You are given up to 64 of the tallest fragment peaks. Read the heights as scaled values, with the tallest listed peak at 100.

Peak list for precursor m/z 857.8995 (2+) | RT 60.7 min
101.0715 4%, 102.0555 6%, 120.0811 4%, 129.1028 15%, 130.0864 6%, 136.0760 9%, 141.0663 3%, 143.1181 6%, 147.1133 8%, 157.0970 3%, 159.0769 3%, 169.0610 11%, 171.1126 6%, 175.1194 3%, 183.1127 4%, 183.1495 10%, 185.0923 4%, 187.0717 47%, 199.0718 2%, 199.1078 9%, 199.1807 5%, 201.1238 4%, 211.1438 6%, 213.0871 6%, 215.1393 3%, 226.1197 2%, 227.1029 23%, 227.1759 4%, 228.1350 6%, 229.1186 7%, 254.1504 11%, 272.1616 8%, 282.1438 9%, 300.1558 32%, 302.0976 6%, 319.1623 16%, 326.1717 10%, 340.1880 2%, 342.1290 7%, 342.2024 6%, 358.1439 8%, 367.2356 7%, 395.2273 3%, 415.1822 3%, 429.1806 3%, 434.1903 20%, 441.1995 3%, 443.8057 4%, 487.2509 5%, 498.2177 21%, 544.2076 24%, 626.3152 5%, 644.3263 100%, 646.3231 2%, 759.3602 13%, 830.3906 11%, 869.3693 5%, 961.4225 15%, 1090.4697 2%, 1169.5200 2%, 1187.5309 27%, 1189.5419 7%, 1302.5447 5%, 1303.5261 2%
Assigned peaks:
m/z 644.33: y6
m/z 187.07: b2
m/z 300.16: b3
m/z 1187.53: y11
m/z 544.21: int. PEMAD
m/z 227.10: int. PE
m/z 498.22: int. PIDGD
m/z 434.19: y4
m/z 319.16: y3
m/z 129.10: y1-H2O
m/z 961.42: y9
m/z 759.36: y7
m/z 169.06: b2-H2O
m/z 830.39: y8
m/z 326.17: int. LDP
m/z 183.15: int. PI-CO
m/z 282.14: b3-H2O
m/z 199.11: int. PE-CO
m/z 147.11: y1
m/z 358.14: int. PEM
m/z 272.16: a3
m/z 342.13: int. DPE
m/z 229.12: int. LD
m/z 171.11: int. GL
m/z 213.09: int. DP
m/z 130.09: y1-NH3
m/z 342.20: int. LLD
m/z 211.14: int. PI
m/z 143.12: int. GL-CO
m/z 102.06: a1
m/z 199.18: int. LL-CO
m/z 1302.54: y12
m/z 626.32: y6-H2O
m/z 201.12: int. LD-CO
m/z 185.09: int. DP-CO
m/z 227.18: int. LL
m/z 429.18: int. PEMA
m/z 395.23: b4-H2O
m/z 159.08: a2
m/z 441.20: int. DPID
m/z 1090.47: y10
m/z 1169.52: y11-H2O
Putative peptide: EGLLDPEMADPIDGDK, 99%
Modified residues: none
Chemical formula: C72H115N17O29S
Calculated monoisotopic mass: 1713.7767 Da
Precursor error: +4.5 ppm
Share of listed intensity explained: 85%
Bond coverage: 12 of 15
From protein: Extracellular solute-binding protein (HMPREF9195_01649, A0AA87TEN7)
Position in protein: 269-284

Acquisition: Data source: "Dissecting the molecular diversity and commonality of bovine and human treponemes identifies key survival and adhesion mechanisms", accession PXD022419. Conditions of this sample: material: cell pellet. The enzyme used for digestion was trypsin. Instrument used: Q Exactive.